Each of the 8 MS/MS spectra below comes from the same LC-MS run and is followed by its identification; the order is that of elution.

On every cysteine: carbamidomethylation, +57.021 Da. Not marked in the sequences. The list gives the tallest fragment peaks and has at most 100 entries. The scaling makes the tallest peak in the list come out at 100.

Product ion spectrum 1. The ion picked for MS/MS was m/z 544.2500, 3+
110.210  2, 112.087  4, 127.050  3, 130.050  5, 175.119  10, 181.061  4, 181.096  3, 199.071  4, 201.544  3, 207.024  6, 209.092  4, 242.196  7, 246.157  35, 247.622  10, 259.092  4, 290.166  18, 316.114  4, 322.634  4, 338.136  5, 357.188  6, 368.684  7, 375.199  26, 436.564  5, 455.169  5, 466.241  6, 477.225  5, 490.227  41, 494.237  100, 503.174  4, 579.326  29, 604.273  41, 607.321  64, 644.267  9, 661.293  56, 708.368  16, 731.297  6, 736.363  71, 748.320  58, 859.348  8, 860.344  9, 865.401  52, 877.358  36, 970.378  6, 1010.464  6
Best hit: EPERIEESGNDEAR [near certain]
Annotated peaks: b4-H2O at 494.237; b6-H2O at 736.363; b5-H2O at 607.321; y7 at 748.320; y6 at 661.293; b7-H2O at 865.401; y4 at 490.227; y5 at 604.273; y8 at 877.358; y2 at 246.157; y3 at 375.199; b4-H2O²⁺ at 247.622; y1 at 175.119; y8-NH3 at 860.344; y6-NH3 at 644.267; y8-H2O at 859.348; b6-H2O²⁺ at 368.684; y3-H2O at 357.188; y7-NH3 at 731.297; b3-H2O at 338.136; imm(R-NH3) at 112.087; b2-H2O at 209.092; y6-NH3²⁺ at 322.634; internal EE at 259.092; internal DEA at 316.114

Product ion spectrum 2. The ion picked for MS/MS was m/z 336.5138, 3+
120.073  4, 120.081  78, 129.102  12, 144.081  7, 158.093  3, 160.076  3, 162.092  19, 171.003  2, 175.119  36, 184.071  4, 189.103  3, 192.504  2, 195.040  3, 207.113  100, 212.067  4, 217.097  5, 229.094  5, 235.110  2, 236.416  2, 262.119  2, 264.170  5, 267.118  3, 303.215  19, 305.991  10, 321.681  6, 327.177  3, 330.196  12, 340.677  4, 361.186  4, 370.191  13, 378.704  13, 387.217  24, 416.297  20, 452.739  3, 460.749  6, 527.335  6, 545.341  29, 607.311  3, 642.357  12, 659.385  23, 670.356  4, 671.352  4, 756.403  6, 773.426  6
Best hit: SFNNELKR [near certain]
Annotated peaks: a2 at 207.113; imm(F) at 120.081; y1 at 175.119; y4 at 545.341; y6²⁺ at 387.217; y5 at 659.385; y3 at 416.297; y2 at 303.215; y6-NH3²⁺ at 378.704; y5²⁺ at 330.196; y5-NH3 at 642.357; y7²⁺ at 460.749; y6 at 773.426; y4-H2O at 527.335; y6-NH3 at 756.403; y5-NH3²⁺ at 321.681; b2-H2O at 217.097; y4-H2O²⁺ at 264.170; internal NN at 229.094; y1-NH3 at 158.093; internal FN at 262.119; b2 at 235.110

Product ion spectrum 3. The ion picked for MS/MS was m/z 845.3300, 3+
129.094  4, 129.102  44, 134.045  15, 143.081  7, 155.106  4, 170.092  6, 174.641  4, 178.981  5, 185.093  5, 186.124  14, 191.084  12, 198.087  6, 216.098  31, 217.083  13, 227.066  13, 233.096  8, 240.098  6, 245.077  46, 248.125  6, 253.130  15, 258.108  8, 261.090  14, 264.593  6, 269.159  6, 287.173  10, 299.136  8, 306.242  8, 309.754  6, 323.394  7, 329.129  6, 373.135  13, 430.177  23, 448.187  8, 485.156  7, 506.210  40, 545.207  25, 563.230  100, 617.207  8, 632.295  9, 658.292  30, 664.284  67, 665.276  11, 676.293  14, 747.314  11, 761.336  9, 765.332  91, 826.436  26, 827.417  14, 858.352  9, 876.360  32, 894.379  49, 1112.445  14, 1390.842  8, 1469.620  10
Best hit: GGTMTDLDEQEDESMETTGKDED selected as M+1 [very likely]
Annotated peaks: y5 at 563.230; y7 at 765.332; y6 at 664.284; y8 at 894.379; y2-H2O at 245.077; y4 at 506.210; y8-H2O at 876.360; b3 at 216.098; b7-H2O at 658.292; b6-H2O at 545.207; b5-H2O at 430.177; y1 at 134.045; internal GK at 186.124; y10 at 1112.445; b7 at 676.293; internal ME at 261.090; internal DEQ at 373.135; internal TD at 217.083; y7-H2O at 747.314; internal TGK at 287.173; internal EQ at 258.108; internal TM at 233.096; b5 at 448.187; b3-H2O at 198.087; internal TGK-H2O at 269.159; internal EQ-H2O at 240.098; b4-H2O at 329.129

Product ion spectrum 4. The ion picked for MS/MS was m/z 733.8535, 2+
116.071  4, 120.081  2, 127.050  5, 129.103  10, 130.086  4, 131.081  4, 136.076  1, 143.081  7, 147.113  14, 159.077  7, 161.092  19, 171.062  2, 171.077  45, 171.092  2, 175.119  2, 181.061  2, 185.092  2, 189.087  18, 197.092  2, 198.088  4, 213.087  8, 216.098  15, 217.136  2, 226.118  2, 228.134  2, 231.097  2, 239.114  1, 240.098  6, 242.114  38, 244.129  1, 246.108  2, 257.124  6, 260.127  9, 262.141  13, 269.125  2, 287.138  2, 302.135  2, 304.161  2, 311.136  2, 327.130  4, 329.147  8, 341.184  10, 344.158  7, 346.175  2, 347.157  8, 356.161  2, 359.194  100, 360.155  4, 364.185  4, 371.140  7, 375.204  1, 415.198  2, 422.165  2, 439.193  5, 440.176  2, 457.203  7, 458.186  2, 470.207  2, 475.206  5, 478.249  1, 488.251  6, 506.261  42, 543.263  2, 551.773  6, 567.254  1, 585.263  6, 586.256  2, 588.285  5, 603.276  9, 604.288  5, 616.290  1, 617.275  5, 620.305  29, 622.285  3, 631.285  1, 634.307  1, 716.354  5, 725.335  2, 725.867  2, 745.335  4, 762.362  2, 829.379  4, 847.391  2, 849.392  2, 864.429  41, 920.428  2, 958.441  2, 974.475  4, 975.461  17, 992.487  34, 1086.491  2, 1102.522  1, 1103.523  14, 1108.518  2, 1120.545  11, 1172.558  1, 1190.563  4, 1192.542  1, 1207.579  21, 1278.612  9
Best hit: TSASQQMLNFPDK [near certain]
Annotated peaks: y3 at 359.194; b2-H2O at 171.077; y4 at 506.261; y7 at 864.429; b3-H2O at 242.114; y8 at 992.487; y5 at 620.305; y10 at 1207.579; a2 at 161.092; b2 at 189.087; y8-NH3 at 975.461; internal SQ at 216.098; y1 at 147.113; y9-NH3 at 1103.523; y2 at 262.141; y9 at 1120.545; y3-H2O at 341.184; y1-H2O at 129.103; b6 at 603.276; b3 at 260.127; y11 at 1278.612; internal PD at 213.087; b4 at 347.157; b4-H2O at 329.147; internal SQQ at 344.158; internal SA at 159.077; b5-H2O at 457.203; y9-H2O²⁺ at 551.773; internal QQ at 257.124; y4-H2O at 488.251; b6-H2O at 585.263; y6-NH3 at 716.354; y10²⁺ at 604.288; y10-NH3 at 1190.563; internal SA-CO at 131.081; y8-H2O at 974.475; internal SQ-H2O at 198.088; y1-NH3 at 130.086; b8-H2O at 829.379; internal FPD at 360.155; imm(F) at 120.081; b6-NH3 at 586.256; internal LN at 228.134; internal ASQ-H2O at 269.125; b10 at 1108.518; internal PD-CO at 185.092; b8 at 847.391; internal ASQQ at 415.198; internal SAS at 246.108; b5-NH3 at 458.186; internal ASQ at 287.138; p-NH3²⁺ at 725.335; y2-H2O at 244.129; internal LNF at 375.204

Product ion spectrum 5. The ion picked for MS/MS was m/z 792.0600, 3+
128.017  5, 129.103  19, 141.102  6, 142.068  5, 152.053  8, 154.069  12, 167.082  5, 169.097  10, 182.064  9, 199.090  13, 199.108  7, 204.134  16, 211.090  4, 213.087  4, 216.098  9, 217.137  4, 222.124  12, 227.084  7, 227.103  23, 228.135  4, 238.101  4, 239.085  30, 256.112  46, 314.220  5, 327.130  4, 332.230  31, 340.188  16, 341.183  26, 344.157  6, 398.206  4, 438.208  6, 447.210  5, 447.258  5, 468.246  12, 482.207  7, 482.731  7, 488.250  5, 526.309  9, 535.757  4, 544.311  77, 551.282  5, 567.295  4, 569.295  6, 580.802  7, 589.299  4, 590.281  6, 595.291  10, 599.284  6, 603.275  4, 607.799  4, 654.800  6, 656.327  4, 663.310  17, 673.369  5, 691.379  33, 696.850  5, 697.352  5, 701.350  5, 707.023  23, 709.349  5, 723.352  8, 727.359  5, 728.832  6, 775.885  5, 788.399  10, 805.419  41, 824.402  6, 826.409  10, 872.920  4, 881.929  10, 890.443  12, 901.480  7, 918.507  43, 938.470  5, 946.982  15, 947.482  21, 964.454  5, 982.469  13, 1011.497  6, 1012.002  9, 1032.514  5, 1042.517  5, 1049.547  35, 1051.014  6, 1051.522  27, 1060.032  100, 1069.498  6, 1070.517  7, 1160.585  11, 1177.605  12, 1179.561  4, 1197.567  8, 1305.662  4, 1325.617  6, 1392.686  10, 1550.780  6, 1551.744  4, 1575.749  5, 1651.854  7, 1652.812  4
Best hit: (carb)-PKTPQQTSASQQMLNFPDKGK [very likely]
Annotated peaks: y5 at 544.311; y8 at 918.507; y7 at 805.419; y9 at 1049.547; y6 at 691.379; y3 at 332.230; b10-H2O at 1051.522; internal PDK at 341.183; y1-H2O at 129.103; y2 at 204.134; y10 at 1177.605; y16²⁺ at 890.443; y10-NH3 at 1160.585; y15²⁺ at 826.409; y16-NH3²⁺ at 881.929; y7-NH3 at 788.399; y12 at 1392.686; internal SQ at 216.098; internal TP at 199.108; y8-NH3 at 901.480; y14 at 1550.780; internal SQQ at 344.157; y6-H2O at 673.369; y14²⁺ at 775.885; y9-NH3 at 1032.514; y3-H2O at 314.220; internal FPDK at 488.250; y12²⁺ M+1 at 697.352; y4 at 447.258; y12²⁺ at 696.850; y10²⁺ at 589.299; internal PD at 213.087; y11 at 1305.662; b14-H2O at 1551.744; internal LN at 228.135; internal PDKG at 398.206

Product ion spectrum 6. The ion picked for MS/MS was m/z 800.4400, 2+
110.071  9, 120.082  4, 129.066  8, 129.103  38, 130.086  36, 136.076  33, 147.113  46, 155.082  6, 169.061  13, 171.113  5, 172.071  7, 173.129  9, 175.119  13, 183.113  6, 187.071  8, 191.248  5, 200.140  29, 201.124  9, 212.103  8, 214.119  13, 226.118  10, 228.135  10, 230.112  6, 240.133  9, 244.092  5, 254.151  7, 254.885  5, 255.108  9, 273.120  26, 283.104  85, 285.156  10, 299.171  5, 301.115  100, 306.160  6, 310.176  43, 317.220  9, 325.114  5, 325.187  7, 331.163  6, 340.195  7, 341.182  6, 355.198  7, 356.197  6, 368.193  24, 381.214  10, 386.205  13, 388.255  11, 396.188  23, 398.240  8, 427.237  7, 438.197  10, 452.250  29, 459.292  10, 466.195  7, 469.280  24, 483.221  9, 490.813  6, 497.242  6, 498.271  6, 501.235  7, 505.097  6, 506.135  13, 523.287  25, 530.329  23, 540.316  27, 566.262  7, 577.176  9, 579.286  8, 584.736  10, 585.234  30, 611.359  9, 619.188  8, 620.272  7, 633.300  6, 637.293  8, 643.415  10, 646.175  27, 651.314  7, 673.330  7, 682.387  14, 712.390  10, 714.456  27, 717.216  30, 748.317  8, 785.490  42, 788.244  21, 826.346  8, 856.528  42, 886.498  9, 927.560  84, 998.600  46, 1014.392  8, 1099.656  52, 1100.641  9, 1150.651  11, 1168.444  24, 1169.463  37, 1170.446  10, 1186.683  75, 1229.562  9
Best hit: EGNLSTAAAAALAAAAVK [near certain]
Annotated peaks: b3 at 301.115; b3-H2O at 283.104; y11 at 927.560; y14 at 1186.683; y13 at 1099.656; y12 at 998.600; y1 at 147.113; y9 at 785.490; y10 at 856.528; y1-H2O at 129.103; y1-NH3 at 130.086; internal NL-CO at 200.140; y8 at 714.456; a3 at 273.120; y6 at 530.329; b4-H2O at 396.188; b2-H2O at 169.061; internal AAA at 214.119; y4 at 388.255; internal NL at 228.135; y5 at 459.292; y7 at 643.415; internal GNL at 285.156; y3 at 317.220; internal LS at 201.124; internal LS-CO at 173.129; b5-H2O at 483.221; b2 at 187.071; internal GN at 172.071; b5 at 501.235; internal STAA at 331.163; internal LS-H2O at 183.113; internal AV at 171.113

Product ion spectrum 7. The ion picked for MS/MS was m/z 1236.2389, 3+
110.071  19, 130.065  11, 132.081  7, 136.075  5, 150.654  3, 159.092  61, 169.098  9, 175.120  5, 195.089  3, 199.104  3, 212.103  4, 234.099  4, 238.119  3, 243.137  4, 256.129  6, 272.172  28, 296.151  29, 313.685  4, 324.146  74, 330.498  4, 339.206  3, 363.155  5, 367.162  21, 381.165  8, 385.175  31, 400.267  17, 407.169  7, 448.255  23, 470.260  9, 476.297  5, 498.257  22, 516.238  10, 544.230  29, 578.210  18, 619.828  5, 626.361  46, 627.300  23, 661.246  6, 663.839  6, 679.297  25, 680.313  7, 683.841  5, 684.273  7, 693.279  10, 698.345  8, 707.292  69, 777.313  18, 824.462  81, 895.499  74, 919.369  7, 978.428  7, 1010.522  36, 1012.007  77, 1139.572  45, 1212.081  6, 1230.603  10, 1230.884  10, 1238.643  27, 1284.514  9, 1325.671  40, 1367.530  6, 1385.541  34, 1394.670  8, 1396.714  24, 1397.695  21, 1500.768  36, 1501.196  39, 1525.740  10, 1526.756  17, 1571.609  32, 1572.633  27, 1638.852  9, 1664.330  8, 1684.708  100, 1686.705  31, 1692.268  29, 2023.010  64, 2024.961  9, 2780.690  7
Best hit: HWGYYPDSYDTWIPASEIEASVEDAPTPEKPR [near certain]
Annotated peaks: b13 at 1684.708; y7 at 824.462; y19²⁺ at 1012.007; b2 at 324.146; y8 at 895.499; b5 at 707.292; y19 at 2023.010; imm(W) at 159.092; y5 at 626.361; y10 at 1139.572; y12 at 1325.671; y9 at 1010.522; b11 at 1385.541; b12 at 1571.609; internal PASE at 385.175; b4 at 544.230; y30²⁺ at 1692.268; a2 at 296.151; y2 at 272.172; y11 at 1238.643; a5 at 679.297; y13 at 1396.714; internal PASEIE at 627.300; y8²⁺ at 448.255; internal PASEI at 498.257; imm(H) at 110.071; b12-H2O²⁺ at 777.313; internal PDSYD at 578.210; y14 M+1 at 1526.756; y3 at 400.267; y14 at 1525.740; b11²⁺ at 693.279; a4 at 516.238; internal PA at 169.098; b10 at 1284.514; y15 at 1638.852; b3 at 381.165; y25²⁺ at 1394.670; internal WGY at 407.169; b11-H2O²⁺ at 684.273; b7 at 919.369; b11-H2O at 1367.530; internal PAS at 256.129; y1 at 175.120; y11²⁺ at 619.828; imm(Y) at 136.075; b3-H2O at 363.155; y5²⁺ at 313.685; internal EI at 243.137; internal PAS-H2O at 238.119

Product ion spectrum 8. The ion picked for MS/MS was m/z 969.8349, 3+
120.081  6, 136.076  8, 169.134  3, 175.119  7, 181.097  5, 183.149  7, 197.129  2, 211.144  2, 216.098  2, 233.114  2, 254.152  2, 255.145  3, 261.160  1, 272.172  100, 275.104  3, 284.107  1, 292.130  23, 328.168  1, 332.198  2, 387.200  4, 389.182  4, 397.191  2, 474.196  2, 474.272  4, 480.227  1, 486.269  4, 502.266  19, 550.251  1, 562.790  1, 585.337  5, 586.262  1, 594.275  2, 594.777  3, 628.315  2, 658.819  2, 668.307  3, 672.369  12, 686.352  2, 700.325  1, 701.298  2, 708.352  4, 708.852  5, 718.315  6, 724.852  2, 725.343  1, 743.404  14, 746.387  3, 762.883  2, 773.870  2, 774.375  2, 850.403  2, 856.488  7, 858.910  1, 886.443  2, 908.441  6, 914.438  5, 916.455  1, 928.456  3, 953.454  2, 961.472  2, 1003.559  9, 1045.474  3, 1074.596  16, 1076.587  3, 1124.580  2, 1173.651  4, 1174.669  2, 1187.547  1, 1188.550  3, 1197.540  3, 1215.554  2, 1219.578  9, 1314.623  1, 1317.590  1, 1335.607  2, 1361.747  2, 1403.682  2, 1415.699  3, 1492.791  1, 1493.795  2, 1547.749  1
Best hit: YQPIPFSQSGNPVMSTVAFLASVVDPR [near certain]
Annotated peaks: y2 at 272.172; b2 at 292.130; b4 at 502.266; y10 at 1074.596; y7 at 743.404; y6 at 672.369; b11 at 1219.578; y9 at 1003.559; imm(Y) at 136.076; y1 at 175.119; y8 at 856.488; internal PI-CO at 183.149; imm(F) at 120.081; y5 at 585.337; y4 at 486.269; a4 at 474.272; b3 at 389.182; y3 at 387.200; b13 at 1415.699; b2-NH3 at 275.104; y2-NH3 at 255.145; b6 at 746.387; internal PV-CO at 169.134; y14 M+1 at 1493.795; internal SQ at 216.098; internal PV at 197.129; internal AFL at 332.198; y13 at 1361.747; internal PI at 211.144; b8 at 961.472; internal FL at 261.160; y14 at 1492.791; internal PVM at 328.168

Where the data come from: The sample was sourced from Homo sapiens. Spectra were acquired by HCD fragmentation.